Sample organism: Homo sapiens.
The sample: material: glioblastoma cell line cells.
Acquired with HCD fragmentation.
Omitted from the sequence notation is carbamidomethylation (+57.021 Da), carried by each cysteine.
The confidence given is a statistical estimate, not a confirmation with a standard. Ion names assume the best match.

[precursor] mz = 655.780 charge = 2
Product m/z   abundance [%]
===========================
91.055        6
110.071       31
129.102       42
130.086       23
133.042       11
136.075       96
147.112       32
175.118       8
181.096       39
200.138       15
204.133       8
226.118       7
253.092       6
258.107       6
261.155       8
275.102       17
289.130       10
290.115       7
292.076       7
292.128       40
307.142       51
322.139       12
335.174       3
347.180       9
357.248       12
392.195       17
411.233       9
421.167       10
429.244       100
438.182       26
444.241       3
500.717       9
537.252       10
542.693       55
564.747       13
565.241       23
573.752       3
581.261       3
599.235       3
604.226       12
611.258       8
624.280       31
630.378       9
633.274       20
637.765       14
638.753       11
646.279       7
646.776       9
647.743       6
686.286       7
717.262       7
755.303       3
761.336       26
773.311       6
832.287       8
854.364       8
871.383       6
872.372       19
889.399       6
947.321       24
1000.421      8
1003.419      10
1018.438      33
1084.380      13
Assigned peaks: [(147.112, "y1 +K"), (307.142, "y2 +C"), (438.182, "y3 +M"), (537.252, "y4 +V"), (624.280, "y5 +S"), (761.336, "y6 +H"), (889.399, "y7 +Q"), (1018.438, "y8 +E"), (573.752, "y9^2+ +Q"), (292.128, "b2 +YQ"), (421.167, "b3 +E"), (686.286, "b5 +QH"), (773.311, "b6 +S"), (1003.419, "b8 +VM"), (129.102, "y1-H2O"), (130.086, "y1-NH3"), (289.130, "y2-H2O"), (290.115, "y2-NH3"), (871.383, "y7-H2O"), (872.372, "y7-NH3"), (1000.421, "y8-H2O"), (500.717, "y8-H2O^2+"), (564.747, "y9-H2O^2+"), (565.241, "y9-NH3^2+"), (275.102, "b2-NH3"), (755.303, "b6-H2O"), (854.364, "b7-H2O"), (646.279, "parent-H2O^2+"), (646.776, "parent-NH3^2+"), (258.107, "QE internal"), (292.076, "MC internal"), (110.071, "Imm-H"), (133.042, "Imm-C(cam)"), (136.075, "Imm-Y")]
Top candidate: YQEQHSVMCK via the M+1 peak
Conf.: fairly high, 90%
Modified residues: only the fixed ones | Elemental formula: C54H84N16O18S2 | Share of listed intensity explained: 59% | Backbone bonds with an ion: 9 of 9 | Source protein: Peroxisomal biogenesis factor 19 (PEX19, P40855) | Measured neutral mass: 1309.545 Da (M+1 peak)